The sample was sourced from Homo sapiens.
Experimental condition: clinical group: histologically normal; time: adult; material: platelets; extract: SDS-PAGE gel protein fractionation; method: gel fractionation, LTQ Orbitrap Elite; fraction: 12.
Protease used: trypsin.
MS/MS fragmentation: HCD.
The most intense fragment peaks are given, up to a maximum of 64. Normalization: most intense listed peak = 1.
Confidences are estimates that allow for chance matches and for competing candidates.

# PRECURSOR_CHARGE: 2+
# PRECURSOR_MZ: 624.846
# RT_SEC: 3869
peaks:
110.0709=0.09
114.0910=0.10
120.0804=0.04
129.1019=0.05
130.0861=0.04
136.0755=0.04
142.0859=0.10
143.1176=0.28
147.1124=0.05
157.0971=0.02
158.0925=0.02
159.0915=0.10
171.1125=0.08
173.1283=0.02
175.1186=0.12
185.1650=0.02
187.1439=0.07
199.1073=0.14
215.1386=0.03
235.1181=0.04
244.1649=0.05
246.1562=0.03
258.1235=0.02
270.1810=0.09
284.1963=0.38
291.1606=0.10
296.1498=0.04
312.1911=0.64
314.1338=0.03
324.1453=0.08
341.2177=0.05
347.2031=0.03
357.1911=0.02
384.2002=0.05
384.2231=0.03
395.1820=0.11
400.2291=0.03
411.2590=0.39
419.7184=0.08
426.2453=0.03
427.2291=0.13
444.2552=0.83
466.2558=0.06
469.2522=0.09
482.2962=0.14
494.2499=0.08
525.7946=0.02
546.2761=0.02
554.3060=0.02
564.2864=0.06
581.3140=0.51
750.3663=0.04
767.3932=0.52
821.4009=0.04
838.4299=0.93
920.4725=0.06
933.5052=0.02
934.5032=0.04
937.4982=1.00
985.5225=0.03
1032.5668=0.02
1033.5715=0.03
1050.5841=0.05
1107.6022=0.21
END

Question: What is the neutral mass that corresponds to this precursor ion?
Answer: Computed: 1247.677 Da. Method: (m/z − 1.00728) × 2.

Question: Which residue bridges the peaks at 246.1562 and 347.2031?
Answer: Spacing 101.0469 -> threonine (T), residue mass 101.0477.

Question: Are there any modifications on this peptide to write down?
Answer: Reportable modification: yes; acetylation on the N-terminus.

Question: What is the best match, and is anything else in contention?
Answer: (ac)-VGIVAWHPTAR
Match confidence: 99%

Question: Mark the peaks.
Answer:
imm. H 110.0709
a1 114.0910
b1 142.0859
y1-NH3 158.0925
imm. W 159.0915
a2 171.1125
y1 175.1186
b2 199.1073
int(HP) 235.1181
y2 246.1562
int(AW) 258.1235
int(GIV) 270.1810
a3 284.1963
y5++ 291.1606
int(WH-CO) 296.1498
b3 312.1911
int(WH) 324.1453
int(GIVA) 341.2177
y3 347.2031
int(VAW) 357.1911
y6++ 384.2002
int(AWH) 395.1820
b4 411.2590
y7++ 419.7184
y4-H2O 426.2453
y4-NH3 427.2291
y4 444.2552
y8++ 469.2522
b5 482.2962
int(VAWH) 494.2499
y9++ 525.7946
y10++ 554.3060
y5-NH3 564.2864
y5 581.3140
y6-NH3 750.3663
y6 767.3932
y7-NH3 821.4009
y7 838.4299
y8-NH3 920.4725
y8 937.4982
b9-H2O 985.5225
y9-H2O 1032.5668
y9-H2O 13C 1033.5715
y9 1050.5841
y10 1107.6022

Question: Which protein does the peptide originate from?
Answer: Coronin-1C (CORO1C, Q9ULV4), residues 133 to 143.